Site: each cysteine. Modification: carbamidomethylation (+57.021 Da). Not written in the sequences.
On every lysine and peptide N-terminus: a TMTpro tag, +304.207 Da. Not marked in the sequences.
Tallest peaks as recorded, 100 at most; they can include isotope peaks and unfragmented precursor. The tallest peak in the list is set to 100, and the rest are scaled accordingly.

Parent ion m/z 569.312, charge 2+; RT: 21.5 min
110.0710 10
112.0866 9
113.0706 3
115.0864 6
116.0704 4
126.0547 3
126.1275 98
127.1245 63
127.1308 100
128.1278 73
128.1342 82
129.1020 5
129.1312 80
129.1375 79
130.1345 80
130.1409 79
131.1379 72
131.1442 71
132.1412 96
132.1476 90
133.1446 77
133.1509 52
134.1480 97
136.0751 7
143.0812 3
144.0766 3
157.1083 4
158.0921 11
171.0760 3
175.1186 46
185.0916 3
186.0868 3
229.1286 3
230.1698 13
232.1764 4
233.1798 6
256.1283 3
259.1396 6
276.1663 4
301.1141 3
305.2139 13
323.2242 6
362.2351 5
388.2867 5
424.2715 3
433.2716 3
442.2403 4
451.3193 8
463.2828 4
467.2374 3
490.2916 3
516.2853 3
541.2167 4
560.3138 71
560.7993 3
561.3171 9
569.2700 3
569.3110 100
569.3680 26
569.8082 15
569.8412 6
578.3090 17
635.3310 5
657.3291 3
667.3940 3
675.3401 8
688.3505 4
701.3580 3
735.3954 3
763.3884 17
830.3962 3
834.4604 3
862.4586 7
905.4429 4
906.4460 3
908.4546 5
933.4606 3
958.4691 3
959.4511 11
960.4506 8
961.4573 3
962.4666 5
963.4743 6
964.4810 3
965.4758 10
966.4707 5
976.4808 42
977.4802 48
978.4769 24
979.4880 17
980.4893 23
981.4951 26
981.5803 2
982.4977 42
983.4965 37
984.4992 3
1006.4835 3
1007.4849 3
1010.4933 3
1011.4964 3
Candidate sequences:
1) GTN[Deamidated]GQVTR (prob. 99%)
Chemical formula: C40[13C]7H81N13[15N]2O17; Monoisotopic mass: 1136.6110 Da; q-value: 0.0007; Precursor neutral mass: 1136.609 Da; Stretches of unproven order: none
Assigned peaks: p 2+ (569.3110), reporter ion (127.1308), reporter ion (126.1275), reporter ion (134.1480), reporter ion (132.1412), reporter ion (132.1476), reporter ion (128.1342), reporter ion (129.1312), reporter ion (130.1345), reporter ion (130.1409), reporter ion (129.1375), reporter ion (133.1446), reporter ion (128.1278), reporter ion (131.1379), y5 (560.3138), reporter ion (131.1442), reporter ion (127.1245), reporter ion (133.1509), y1 (175.1186), b5 (763.3884), b3 (578.3090), p 2+ iso1 (569.8082), cleaved tag (305.2139), y1-NH3 (158.0921), y5 iso1 (561.3171), imm. R-NH3 (112.0866), y6 (675.3401), b6 (862.4586), y2-NH3 (259.1396), b1 (362.2351), b4 (635.3310), b2 (463.2828), y2 (276.1663), y1-H2O (157.1083), p-NH3 2+ (560.7993), a6 (834.4604), internal-N[Deamidated]GQ (301.1141), a5 (735.3954), y6-H2O (657.3291)

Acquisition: This sample is of Homo sapiens origin. Protein digestion was performed with trypsin. Run on Orbitrap Exploris 480, fragmented with HCD.